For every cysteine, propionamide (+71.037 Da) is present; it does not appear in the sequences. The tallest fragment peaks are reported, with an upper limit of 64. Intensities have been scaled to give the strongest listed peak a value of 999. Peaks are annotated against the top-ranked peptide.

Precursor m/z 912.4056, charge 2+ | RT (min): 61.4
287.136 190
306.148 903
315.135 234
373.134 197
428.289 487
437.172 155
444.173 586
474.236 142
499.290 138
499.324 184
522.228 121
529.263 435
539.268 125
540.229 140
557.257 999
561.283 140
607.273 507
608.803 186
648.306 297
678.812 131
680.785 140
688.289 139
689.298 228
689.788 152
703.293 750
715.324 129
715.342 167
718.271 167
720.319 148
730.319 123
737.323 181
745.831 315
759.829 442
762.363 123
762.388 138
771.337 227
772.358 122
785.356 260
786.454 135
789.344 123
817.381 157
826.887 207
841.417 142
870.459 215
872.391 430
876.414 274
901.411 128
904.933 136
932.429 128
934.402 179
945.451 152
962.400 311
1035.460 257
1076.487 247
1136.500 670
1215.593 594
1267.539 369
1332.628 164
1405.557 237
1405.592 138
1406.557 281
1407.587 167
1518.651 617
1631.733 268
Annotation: 287.136 -> a3; 306.148 -> y2; 315.135 -> b3; 373.134 -> int(DQE); 444.173 -> b4; 529.263 -> a5; 540.229 -> b5-NH3; 557.257 -> b5; 648.306 -> y5; 688.289 -> b6; 703.293 -> b12++; 759.829 -> b13++; 771.337 -> b7-H2O; 785.356 -> y6; 789.344 -> b7; 872.391 -> y7; 934.402 -> b8-H2O; 1035.460 -> y8; 1136.500 -> y9; 1267.539 -> y10; 1405.557 -> b12; 1406.557 -> b12 iso1; 1518.651 -> b13; 1631.733 -> b14
First choice: ADQELMTYSHDNIIC
ID confidence: 99%
PTMs: only the fixed ones
Molecular formula: C76H118N20O28S2
Error: +5.5 ppm
Matched intensity: 54%
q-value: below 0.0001
From protein: Guanine nucleotide-binding protein G(I)/G(S)/G(T) subunit beta-1 (GNB1, P62873)
Protein positions: 257-271
Residues whose order the peaks leave open: A1-Q3, D11-N12

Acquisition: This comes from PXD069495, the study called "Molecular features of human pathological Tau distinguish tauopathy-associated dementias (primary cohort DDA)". The sample is from Homo sapiens. The sample: material: cerebral cortex; clinical group: Alzheimer disease; extract: sarkosyl-insoluble fraction. Protease: trypsin. Instrument: timsTOF Pro.